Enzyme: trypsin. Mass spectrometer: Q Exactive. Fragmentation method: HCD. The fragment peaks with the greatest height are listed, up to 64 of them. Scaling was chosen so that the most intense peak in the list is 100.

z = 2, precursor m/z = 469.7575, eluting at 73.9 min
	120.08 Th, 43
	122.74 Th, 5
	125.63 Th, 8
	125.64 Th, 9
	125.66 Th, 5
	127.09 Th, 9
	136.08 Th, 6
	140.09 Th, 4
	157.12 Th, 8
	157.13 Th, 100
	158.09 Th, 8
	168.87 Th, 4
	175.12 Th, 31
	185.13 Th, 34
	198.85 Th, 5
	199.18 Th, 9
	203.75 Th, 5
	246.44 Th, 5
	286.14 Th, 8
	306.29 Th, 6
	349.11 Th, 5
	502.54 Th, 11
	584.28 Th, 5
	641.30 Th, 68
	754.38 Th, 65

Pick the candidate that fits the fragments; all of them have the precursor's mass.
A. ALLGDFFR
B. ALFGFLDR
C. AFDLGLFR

Option A.

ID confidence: near certain, 98%
Peak identities:
- 175.12: y1
- 584.28: y4
- 641.30: y5
- 754.38: y6
- 185.13: b2
- 158.09: y1-NH3
- 157.13: a2
- 286.14: int LGD
- 120.08: F immonium